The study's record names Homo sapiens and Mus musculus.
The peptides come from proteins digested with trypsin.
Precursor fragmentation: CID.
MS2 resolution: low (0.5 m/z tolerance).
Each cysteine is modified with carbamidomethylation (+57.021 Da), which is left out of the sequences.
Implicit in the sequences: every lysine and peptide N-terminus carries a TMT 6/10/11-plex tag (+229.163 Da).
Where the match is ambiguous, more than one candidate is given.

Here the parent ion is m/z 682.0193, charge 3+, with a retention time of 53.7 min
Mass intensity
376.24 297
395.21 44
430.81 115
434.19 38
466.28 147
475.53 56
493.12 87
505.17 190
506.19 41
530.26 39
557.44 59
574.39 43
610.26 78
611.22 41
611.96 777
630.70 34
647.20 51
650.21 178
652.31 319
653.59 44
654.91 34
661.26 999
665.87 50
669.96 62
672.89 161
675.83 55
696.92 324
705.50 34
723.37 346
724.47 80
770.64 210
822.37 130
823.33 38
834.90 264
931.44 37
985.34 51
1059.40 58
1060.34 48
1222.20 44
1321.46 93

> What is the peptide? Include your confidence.
1. GTDASQAAQYVAM[+15.9949]EK, 0.99

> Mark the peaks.
376.24 y(1), 430.81 b(7)²⁺, 466.28 b(8)²⁺, 493.12 y(6)²⁺, 505.17 y(2), 506.19 y(2) iso1, 530.26 b(9)²⁺, 557.44 y(7)²⁺, 611.96 b(10)²⁺, 652.31 y(3), 661.26 b(5) or b(11)²⁺, 696.92 b(12)²⁺, 723.37 y(4), 724.47 y(4) iso1, 770.64 b(13)²⁺, 822.37 y(5), 823.33 y(5) iso1, 834.90 b(14)²⁺, 931.44 b(8), 985.34 y(6), 1059.40 b(9), 1060.34 b(9) iso1, 1321.46 b(11)

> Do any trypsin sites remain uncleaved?
None present.